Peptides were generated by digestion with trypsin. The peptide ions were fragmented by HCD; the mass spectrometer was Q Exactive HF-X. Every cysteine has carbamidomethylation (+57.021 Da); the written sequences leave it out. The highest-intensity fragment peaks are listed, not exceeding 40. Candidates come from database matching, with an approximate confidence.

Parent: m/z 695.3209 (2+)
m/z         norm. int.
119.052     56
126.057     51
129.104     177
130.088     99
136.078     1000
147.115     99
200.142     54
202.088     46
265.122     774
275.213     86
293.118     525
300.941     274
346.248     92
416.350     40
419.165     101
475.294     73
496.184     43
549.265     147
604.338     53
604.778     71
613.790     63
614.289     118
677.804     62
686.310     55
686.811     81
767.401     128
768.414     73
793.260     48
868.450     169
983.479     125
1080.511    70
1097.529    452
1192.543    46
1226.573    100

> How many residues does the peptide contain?
Length: 11 residues.

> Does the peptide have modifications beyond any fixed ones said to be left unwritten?
None.

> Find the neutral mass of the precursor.
From (m/z − 1.00728) × 2 we get 1388.627 Da.

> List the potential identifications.
YENDTYEEAKK, probability 99%

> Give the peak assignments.
136.08 is Imm-Y, 265.12 is a2, 293.12 is b2, 1097.53 is y9, 129.10 is y1-H2O, 868.45 is y7, 549.27 is y9++, 767.40 is y6, 983.48 is y8, 1226.57 is y10, 147.12 is y1, 130.09 is y1-NH3, 346.25 is y3, 275.21 is y2, 686.81 is precursor-NH3++, 475.29 is y4, 604.78 is y10-H2O++, 1080.51 is y9-NH3, 613.79 is y10++, 686.31 is precursor-H2O++, 200.14 is AK internal, 604.34 is y5

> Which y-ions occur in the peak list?
y1, y2, y3, y4, y5, y6, y7, y8, y9 and y10.

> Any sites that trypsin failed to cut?
1, located after K10.

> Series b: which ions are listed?
b2.